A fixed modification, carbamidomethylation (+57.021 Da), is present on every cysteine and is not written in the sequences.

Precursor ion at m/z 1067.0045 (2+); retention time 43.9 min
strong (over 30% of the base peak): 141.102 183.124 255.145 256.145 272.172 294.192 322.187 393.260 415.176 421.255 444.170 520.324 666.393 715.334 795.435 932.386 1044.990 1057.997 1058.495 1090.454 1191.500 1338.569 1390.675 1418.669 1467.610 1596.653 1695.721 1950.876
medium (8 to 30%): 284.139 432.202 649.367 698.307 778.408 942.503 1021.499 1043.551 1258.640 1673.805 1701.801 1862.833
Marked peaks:
1058.495 → p-NH3(2+)
1418.669 → b13
322.187 → b3-NH3
1338.569 → y11
715.334 → y5
1467.610 → y12
1596.653 → y13
421.255 → b4-NH3
1090.454 → y9
272.172 → y2
1695.721 → y14
666.393 → b6
1390.675 → a13
1191.500 → y10
255.145 → y2-NH3
795.435 → b7
1950.876 → y17
183.124 → b1
1057.997 → p-H2O(2+)
415.176 → y3-NH3
444.170 → int(CPW)
932.386 → y7
520.324 → b5-NH3
256.145 → int(PW-CO)
284.139 → int(PW)
698.307 → y5-NH3
432.202 → y3
1258.640 → b12
1673.805 → a15
1043.551 → b9
649.367 → b6-NH3
942.503 → b8
1701.801 → b15
778.408 → b7-NH3
Sequences that fit:
1. (+26)-RGVVVEEFTGTGCPWCPR (0.90)
Cleavages seen: 12 of 17
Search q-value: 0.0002
Precursor neutral mass: 2131.994 Da
Residues whose order the peaks leave open: G2-V4, G10-T11, P14-W15, P17-R18

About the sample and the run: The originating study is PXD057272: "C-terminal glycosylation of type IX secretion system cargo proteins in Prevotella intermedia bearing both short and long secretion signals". The sample analysed here came from Prevotella intermedia ATCC 25611 = DSM 20706. The sample: strain: ATCC 25611; medium: brain-heart infusion and tryptic soy broth with hemin, vitamin K and cysteine; time: 24 h growth. Proteins were digested with trypsin. Measurements were performed with Orbitrap Fusion Lumos as the instrument.